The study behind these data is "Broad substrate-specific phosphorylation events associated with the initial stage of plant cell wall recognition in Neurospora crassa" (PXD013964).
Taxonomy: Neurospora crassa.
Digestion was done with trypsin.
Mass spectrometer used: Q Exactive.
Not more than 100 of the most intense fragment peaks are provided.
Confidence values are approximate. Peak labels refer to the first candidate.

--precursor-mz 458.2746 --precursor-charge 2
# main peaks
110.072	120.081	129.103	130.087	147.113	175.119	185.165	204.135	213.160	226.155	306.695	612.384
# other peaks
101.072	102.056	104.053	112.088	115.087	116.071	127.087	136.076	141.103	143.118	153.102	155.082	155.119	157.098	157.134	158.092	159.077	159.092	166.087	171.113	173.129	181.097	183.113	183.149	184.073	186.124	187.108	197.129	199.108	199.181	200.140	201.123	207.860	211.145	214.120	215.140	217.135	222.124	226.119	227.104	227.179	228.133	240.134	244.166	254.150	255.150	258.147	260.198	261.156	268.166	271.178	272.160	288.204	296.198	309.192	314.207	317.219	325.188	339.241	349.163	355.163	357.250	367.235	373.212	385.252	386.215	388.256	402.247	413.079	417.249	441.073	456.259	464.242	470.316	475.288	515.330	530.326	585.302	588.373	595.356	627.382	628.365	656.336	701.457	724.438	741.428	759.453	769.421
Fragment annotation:
175.12,y1
288.20,y2
402.25,y3
515.33,y4
612.38,y5
306.70,y5++
759.45,y6
157.10,b2
741.43,b7
158.09,y1-NH3
271.18,y2-NH3
595.36,y5-NH3
129.10,a2
325.19,PIN internal
112.09,R-NH3 immonium
120.08,F immonium
ID: GVFPINIR (confidence 99%)
PTMs: none; Formula: C43H70N12O10; Monoisotopic mass: 914.5338 Da; Precursor mass error: +0.9 ppm; Intensity explained: 39%; Bonds covered: 6 of 7; Protein's organism: Neurospora crassa